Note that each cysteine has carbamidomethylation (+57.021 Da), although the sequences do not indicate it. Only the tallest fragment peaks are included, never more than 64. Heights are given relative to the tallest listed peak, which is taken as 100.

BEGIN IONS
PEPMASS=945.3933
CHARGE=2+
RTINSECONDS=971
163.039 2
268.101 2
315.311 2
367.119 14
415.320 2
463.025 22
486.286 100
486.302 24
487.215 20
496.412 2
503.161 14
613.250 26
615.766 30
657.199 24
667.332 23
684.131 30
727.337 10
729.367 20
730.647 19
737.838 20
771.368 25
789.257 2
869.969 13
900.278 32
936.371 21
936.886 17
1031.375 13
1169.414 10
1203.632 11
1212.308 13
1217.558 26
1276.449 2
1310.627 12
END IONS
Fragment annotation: y4 at 486.286, y12(2+) at 737.838, b10 at 1031.375, b9-18 at 900.278, p-18(2+) at 936.371, p-17(2+) at 936.886, internal-DEEE at 503.161
Sequence: EGGGDEEEDLEDEPLEK
Reliability: 60%

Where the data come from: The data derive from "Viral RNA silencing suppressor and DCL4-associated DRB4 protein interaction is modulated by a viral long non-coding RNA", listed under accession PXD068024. Sample source (organism): Nicotiana benthamiana. Experimental condition: material: leaf; treatment: TurboID-EYFP-p14 (bait); extract: streptavidin enrichment of biotinylated proteins; dose: 200 µM biotin; time: 40 h post-infiltration plus 6 h biotin; method: timsTOF Pro 2, DDA. Enzymatic digestion was performed using trypsin.